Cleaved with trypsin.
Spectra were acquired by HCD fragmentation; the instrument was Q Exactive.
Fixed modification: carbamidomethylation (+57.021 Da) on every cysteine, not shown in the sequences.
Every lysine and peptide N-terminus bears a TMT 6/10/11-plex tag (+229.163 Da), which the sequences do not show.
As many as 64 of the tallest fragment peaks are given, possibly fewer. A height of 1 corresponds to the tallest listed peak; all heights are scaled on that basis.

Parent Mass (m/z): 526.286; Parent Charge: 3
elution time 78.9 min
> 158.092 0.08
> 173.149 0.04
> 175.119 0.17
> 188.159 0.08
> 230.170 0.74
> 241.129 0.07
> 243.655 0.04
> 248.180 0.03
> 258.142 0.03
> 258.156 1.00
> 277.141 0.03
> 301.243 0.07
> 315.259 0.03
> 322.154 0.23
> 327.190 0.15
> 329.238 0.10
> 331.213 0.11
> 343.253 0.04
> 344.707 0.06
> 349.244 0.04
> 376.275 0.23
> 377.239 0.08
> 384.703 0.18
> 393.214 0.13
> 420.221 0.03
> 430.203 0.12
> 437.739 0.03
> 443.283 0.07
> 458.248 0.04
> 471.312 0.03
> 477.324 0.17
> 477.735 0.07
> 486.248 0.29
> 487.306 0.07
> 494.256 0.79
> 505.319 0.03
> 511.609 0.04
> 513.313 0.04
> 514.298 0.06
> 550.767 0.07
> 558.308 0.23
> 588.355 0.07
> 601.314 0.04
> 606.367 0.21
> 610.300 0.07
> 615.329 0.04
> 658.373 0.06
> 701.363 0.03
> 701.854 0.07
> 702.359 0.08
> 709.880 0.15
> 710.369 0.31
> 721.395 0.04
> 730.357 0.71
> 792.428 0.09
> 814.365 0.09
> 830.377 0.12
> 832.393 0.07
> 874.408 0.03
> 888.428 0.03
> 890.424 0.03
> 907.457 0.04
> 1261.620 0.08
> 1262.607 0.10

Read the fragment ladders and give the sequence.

Precursor at m/z 526.286 and 3+, hence neutral mass 1575.836 Da.

y ions in order from the C-terminus, measured from water plus a proton (19.018):
y1 376.275: +357.257 = K(+229.16)
y2 477.324: +101.049 = T
y3 606.367: +129.043 = E
y4 721.395: +115.028 = D
y5 792.428: +71.033 = A
y6 907.457: +115.029 = D
Difference between MH+ and the last y ion: 669.39 = a gap, not read here

b ladder, starting at 1.007 for a proton, read from the N-terminus:
b1 377.239: +376.232 = F with the terminal +229.16
b2 514.298: +137.059 = H

From b 514.298, y 907.457 and the neutral mass: 156.10 = R

This spectrum was matched to FHRDADETK, which has a computed mass of 1575.841 Da.

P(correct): 99%
Fragment assignments:
ion	m/z
whole tag	230.170
b3-NH3(2+)	327.190
a1	349.244
y1	376.275
b1	377.239
b4-NH3(2+)	384.703
b4(2+)	393.214
b5-NH3(2+)	420.221
y2	477.324
b6-NH3(2+)	477.735
b6(2+)	486.248
b2	514.298
b7(2+)	550.767
y3-H2O	588.355
y3	606.367
y4	721.395
y5	792.428
y6-NH3	890.424
y6	907.457